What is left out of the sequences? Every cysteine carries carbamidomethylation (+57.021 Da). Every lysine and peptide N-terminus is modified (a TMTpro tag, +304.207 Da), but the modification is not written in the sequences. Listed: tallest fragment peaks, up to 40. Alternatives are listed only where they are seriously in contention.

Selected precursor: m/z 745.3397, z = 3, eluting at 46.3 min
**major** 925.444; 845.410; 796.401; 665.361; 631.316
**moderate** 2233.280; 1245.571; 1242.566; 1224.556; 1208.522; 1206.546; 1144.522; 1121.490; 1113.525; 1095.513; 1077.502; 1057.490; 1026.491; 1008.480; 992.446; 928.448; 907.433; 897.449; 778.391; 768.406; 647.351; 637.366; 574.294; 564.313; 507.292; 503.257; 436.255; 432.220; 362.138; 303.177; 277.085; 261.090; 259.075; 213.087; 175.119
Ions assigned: 175.119 [y1], 303.177 [y2], 432.220 [y3], 503.257 [y4], 574.294 [y5], 631.316 [y6], 845.410 [y8], 992.446 [y9], 1121.490 [y10], 1208.522 [y11], 436.255 [b1], 507.292 [b2], 564.313 [b3], 665.361 [b4], 796.401 [b5], 925.444 [b6], 1026.491 [b7], 1113.525 [b8], 1242.566 [b9], 928.448 [y9-CH4SO], 1057.490 [y10-CH4SO], 1144.522 [y11-CH4SO], 1245.571 [y12-CH4SO], 647.351 [b4-H2O], 778.391 [b5-H2O], 907.433 [b6-H2O], 1008.480 [b7-H2O], 1095.513 [b8-H2O], 1224.556 [b9-H2O], 637.366 [a4], 768.406 [a5], 897.449 [a6], 259.075 [EM(+15.99)-H2O internal], 261.090 [ME internal], 277.085 [EM(+15.99) internal], 362.138 [TME internal]
Putative IDs:
  MAGTMETSEM(+15.99)VN(+0.98)GAAEQR [very strong, 98%]
Modified residues: oxidation on M10 and deamidation on N12
Error: -0.6 ppm
Intensity explained: 95%
Backbone bonds with an ion: 16 of 17
Taxon: Rattus norvegicus
Precursor neutral mass: 2232.997 Da
Residues whose order the peaks leave open: V11-N12

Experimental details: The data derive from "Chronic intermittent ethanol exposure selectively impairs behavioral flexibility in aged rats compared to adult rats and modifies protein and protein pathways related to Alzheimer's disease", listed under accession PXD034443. Sample organism: Rattus norvegicus. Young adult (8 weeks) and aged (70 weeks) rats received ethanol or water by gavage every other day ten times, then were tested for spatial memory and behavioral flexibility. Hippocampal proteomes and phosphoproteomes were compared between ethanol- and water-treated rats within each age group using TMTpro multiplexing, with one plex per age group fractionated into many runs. Conditions of this sample: material: hippocampus; time: aged (70 weeks old at start); tmt mix: ethanol gavage and water gavage rats; fraction: 10. The digesting enzyme was trypsin. The mass spectrometer was Q Exactive HF.